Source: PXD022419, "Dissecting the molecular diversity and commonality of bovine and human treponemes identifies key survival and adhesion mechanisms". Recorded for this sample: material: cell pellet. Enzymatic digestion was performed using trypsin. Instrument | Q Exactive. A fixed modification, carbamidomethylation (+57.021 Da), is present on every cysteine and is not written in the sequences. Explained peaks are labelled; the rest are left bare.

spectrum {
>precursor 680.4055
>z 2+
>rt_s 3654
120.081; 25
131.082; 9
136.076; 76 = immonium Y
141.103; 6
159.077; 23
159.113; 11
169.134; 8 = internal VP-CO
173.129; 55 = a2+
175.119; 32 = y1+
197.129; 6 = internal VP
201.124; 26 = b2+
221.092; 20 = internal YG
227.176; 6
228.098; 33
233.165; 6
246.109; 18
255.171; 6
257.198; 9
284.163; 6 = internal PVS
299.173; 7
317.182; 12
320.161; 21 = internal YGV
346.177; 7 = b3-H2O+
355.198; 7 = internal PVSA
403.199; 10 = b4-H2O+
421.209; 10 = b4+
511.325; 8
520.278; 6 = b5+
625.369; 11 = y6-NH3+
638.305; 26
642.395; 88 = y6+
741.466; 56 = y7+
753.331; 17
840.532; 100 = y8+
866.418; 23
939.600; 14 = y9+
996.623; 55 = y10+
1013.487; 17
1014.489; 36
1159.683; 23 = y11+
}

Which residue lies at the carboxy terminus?
Arginine, i.e. R.

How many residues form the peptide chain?
Number of residues: 13.

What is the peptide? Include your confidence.
1. SLYGVVVPVSALR (secure)
Likely also present: TGSVFLDNWYR/2 at m/z 679.33, with 159.077 is b2+; 246.109 is b3+; 638.305 is y4+; 753.331 is y5+; 866.418 is y6+; 1013.487 is y7+